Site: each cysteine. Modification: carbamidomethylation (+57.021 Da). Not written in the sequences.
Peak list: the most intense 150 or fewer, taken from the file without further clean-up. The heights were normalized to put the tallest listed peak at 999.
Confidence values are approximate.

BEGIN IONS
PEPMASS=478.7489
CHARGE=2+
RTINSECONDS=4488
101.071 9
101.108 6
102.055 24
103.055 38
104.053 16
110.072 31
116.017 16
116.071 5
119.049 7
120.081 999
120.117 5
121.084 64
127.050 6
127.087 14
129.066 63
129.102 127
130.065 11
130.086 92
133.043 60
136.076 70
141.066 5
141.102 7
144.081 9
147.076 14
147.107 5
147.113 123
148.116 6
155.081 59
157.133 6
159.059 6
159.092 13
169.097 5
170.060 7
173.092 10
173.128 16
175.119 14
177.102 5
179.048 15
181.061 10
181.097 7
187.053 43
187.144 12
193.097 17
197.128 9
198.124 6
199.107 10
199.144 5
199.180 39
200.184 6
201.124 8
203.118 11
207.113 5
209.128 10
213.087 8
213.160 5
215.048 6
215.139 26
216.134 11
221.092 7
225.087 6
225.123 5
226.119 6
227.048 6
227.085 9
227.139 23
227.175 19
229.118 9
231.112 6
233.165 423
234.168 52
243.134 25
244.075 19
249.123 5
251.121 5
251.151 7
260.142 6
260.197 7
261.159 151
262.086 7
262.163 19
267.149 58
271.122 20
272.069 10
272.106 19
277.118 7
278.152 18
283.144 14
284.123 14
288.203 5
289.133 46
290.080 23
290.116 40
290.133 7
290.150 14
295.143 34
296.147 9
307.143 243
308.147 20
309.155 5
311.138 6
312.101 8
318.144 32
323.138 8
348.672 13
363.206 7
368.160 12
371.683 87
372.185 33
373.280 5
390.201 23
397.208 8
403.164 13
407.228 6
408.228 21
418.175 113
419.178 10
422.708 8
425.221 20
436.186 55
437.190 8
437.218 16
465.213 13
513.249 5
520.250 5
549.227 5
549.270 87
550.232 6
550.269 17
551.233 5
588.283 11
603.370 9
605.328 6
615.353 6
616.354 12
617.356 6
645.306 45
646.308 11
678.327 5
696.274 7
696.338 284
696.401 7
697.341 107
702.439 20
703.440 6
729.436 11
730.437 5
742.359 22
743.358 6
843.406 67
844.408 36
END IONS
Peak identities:
- 147.113: y1+ +K
- 307.143: y2+ +C
- 436.186: y3+ +E
- 549.270: y4+ +L
- 696.338: y5+ +F
- 348.672: y5++
- 843.406: y6+ +F
- 261.159: b2+ +LF
- 408.228: b3+ +F
- 129.102: y1-H2O+
- 130.086: y1-NH3+
- 289.133: y2-H2O+
- 290.116: y2-NH3+
- 418.175: y3-H2O+
- 678.327: y5-H2O+
- 233.165: a2+
- 215.139: int(LE-CO)
- 225.123: int(LE-H2O)
- 243.134: int(LE)
- 262.086: int(EC-CO)
- 267.149: int(FF-CO)
- 272.069: int(EC-H2O)
- 290.080: int(EC)
- 295.143: int(FF)
- 390.201: int(FLE)
- 403.164: int(LEC)
- 550.232: int(FLEC)
- 101.108: imm(K)
- 102.055: imm(E)
- 120.081: imm(F)
- 133.043: imm(C(cam))
- 121.084: imm(F) iso1
- 148.116: y1+ iso1
- 234.168: a2+ iso1
- 262.163: b2+ iso1
- 290.133: y2-H2O+ iso1
- 296.147: int(FF) iso1
- 308.147: y2+ iso1
- 419.178: y3-H2O+ iso1
- 437.190: y3+ iso1
- 550.269: y4+ iso1
- 697.341: y5+ iso1
- 844.408: y6+ iso1
Assignment: LFFLECK
Certainty: 99%
Mods: only the fixed ones
Precursor error: -0.5 ppm
Share of listed intensity explained: 71%
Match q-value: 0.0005
Protein: Eukaryotic translation initiation factor 2 subunit 2 (Bma-iftb-1, A0A0K0JG92)
Position in protein: 213-219
Taxon: Brugia malayi
Stretches of unproven order: none

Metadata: The sample under study is from Brugia malayi. Sample details: material: microfilariae; time: microfilariae; treatment: PNGase F deglycosylation in 18O water; extract: total tryptic peptides (no enrichment). The proteins were cleaved with trypsin. Fragmentation by HCD; spectra measured on Q Exactive.